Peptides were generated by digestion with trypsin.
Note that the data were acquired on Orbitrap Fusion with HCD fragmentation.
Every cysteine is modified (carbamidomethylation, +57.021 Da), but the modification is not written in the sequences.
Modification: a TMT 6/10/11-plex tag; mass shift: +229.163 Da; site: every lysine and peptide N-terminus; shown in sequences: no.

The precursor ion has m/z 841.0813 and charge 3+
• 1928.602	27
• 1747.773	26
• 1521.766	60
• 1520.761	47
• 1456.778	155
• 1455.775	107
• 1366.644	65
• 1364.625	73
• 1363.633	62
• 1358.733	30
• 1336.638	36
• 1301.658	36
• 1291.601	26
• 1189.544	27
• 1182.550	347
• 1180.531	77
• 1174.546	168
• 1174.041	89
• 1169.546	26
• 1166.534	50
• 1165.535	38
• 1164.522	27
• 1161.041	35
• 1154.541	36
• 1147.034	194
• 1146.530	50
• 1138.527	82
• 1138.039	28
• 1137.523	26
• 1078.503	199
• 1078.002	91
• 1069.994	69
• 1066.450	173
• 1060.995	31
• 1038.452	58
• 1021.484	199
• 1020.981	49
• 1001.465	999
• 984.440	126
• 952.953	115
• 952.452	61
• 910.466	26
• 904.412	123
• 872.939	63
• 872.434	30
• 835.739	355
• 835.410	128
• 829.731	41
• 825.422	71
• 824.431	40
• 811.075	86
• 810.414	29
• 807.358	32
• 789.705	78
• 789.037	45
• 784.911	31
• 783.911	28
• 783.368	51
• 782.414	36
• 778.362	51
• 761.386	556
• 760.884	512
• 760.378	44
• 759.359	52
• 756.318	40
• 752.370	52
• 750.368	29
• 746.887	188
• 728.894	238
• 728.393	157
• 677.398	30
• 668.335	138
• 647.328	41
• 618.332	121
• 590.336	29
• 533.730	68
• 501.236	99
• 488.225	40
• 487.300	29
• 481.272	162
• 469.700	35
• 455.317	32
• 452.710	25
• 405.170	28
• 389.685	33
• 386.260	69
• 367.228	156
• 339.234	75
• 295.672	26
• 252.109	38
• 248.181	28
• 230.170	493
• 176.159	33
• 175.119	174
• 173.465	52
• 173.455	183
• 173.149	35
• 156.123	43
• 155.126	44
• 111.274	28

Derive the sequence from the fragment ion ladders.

The neutral mass calculated from the precursor m/z 841.0813 and charge 3+ is 2520.222 Da.

From the C-terminus, the y series, with water plus one proton (19.018) as its origin:
y1 175.119: +156.101 = R
y? 487.300: +312.181 = a gap of unknown composition
y? 647.328: +160.028 = C(+57.02)
y? 807.358: +160.030 = C(+57.02)
y? 904.412: +97.054 = P
y? 1001.465: +97.053 = P
y? 1358.733: +357.268 = K(+229.16)
y? 1455.775: +97.042 = P
Delta mass, final y ion to intact peptide (MH+): 1065.45 = a gap of unknown composition

Reading from the N-terminal end, the b series starts at a proton (1.007):
b1 367.228: +366.221 = H with the terminal +229.16
b2 481.272: +114.044 = N
b3 618.332: +137.060 = H
b4 778.362: +160.030 = C(+57.02)
b6 1066.450: +288.088 = a gap consistent with C(+57.02) + Q
b8 1520.761: +454.311 = a gap consistent with K(+229.16) + P

Partial sequence: HNHC<gap 288.088>PKPPCC<gap 312.181>R.

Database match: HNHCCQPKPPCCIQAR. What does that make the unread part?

- C(+57.02)Q: calculated 288.089, observed 288.088
- IQA: calculated 312.180, observed 312.181
The peptide's calculated mass is 2520.212 Da.

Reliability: 0.99
Peak labels: y1 (175.119) | tag ion (230.170) | internal NH (252.109) | a1 (339.234) | b1 (367.228) | b4++ (389.685) | y7++ (452.710) | internal PK (455.317) | b5++ (469.700) | b2 (481.272) | y4 (487.300) | y8++ (501.236) | b6++ (533.730) | a3 (590.336) | b3 (618.332) | y5 (647.328) | y10++ (728.393) | y10++ isotope (728.894) | a4 (750.368) | b8-NH3++ (752.370) | internal PPCCIQ (756.318) | b8++ (760.884) | b8++ isotope (761.386) | b4 (778.362) | y11-NH3++ (783.911) | y6 (807.358) | precursor-NH3+++ (835.410) | precursor-NH3+++ isotope (835.739) | y12++ (872.434) | y7 (904.412) | y13++ (952.452) | y13++ isotope (952.953) | y8-NH3 (984.440) | y8 (1001.465) | y14++ (1020.981) | a6 (1038.452) | b6 (1066.450) | y15++ (1078.002) | y15++ isotope (1078.503) | b15-NH3++ (1165.535) | y9 (1358.733) | y10 (1455.775) | y10 isotope (1456.778) | b8 (1520.761) | b8 isotope (1521.766)